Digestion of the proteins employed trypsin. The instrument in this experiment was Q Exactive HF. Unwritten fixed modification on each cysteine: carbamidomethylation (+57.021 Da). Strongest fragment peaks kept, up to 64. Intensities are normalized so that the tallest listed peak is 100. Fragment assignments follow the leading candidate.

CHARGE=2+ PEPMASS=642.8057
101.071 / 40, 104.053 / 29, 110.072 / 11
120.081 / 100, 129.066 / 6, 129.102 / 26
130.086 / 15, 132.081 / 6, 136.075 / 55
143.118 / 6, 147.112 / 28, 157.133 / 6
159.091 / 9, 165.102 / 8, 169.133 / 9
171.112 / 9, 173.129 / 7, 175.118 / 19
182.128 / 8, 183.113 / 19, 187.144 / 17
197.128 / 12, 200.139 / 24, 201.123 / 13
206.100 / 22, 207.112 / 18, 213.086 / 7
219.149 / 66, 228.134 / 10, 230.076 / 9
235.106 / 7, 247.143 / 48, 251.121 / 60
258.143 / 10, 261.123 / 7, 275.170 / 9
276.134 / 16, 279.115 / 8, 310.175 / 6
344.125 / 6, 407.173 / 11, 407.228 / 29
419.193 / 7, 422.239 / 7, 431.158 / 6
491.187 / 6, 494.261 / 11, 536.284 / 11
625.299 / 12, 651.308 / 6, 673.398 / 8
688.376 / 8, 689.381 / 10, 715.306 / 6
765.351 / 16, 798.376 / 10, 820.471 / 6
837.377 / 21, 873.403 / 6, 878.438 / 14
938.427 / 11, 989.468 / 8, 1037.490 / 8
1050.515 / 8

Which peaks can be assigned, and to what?
120.081 Imm-F, 251.121 a2, 101.071 Imm-Q, 104.053 Imm-M, 147.112 y1, 129.102 y1-H2O, 765.351 y6, 130.086 y1-NH3, 878.438 y7, 407.173 b3, 536.284 y4, 258.143 y2-NH3, 275.170 y2, 989.468 y8-NH3, 279.115 b2, 422.239 y3, 651.308 y5, 491.187 int(NDNF)

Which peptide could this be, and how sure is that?
MFQINDNFQK (very high, 99%)

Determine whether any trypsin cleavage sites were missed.
There are none.